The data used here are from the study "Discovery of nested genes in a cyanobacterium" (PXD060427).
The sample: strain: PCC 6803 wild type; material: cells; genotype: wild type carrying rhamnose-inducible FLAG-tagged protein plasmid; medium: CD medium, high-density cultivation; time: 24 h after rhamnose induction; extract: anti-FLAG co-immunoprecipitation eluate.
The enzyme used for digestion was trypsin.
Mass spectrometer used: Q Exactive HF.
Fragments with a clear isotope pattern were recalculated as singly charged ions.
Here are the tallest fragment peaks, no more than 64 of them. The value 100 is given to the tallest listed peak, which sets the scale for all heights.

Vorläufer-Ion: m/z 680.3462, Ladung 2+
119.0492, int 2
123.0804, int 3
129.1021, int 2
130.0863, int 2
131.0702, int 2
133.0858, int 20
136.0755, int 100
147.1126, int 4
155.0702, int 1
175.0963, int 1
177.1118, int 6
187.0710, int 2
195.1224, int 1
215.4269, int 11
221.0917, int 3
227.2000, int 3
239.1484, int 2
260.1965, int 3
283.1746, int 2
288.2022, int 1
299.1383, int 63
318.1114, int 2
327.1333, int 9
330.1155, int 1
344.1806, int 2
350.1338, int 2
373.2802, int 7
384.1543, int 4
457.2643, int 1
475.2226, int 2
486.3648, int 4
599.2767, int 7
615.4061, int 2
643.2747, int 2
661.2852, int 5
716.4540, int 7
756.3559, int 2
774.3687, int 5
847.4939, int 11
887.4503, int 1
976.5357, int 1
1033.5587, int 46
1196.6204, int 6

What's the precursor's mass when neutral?
Mass (neutral) 1358.678 Da, computed as (m/z − 1.00728) × 2.

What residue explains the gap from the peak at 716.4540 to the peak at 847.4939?
Observed difference: 131.0399. Matching residue: methionine (M). Residue mass: 131.0405.

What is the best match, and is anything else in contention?
YYGEMTELLLK
Reliability: 99%

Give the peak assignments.
immonium Y = 136.0755; a2 = 299.1383; y9 = 1033.5587; y7 = 847.4939; b2 = 327.1333; y6 = 716.4540; y3 = 373.2802; y10 = 1196.6204; y4 = 486.3648; b3 = 384.1543; y1 = 147.1126; y2 = 260.1965; int. YG = 221.0917; y5 = 615.4061; int. YGE = 350.1338; y1-H2O = 129.1021; int. GE = 187.0710; y1-NH3 = 130.0863; int. TEL = 344.1806; int. MTEL = 475.2226; int. GEM = 318.1114; y8 = 976.5357; int. TELL = 457.2643

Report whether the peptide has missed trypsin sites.
Zero.

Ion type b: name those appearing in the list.
b2 and b3.

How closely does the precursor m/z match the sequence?
A theoretical m/z of 680.3469 puts the error at -1.0 ppm.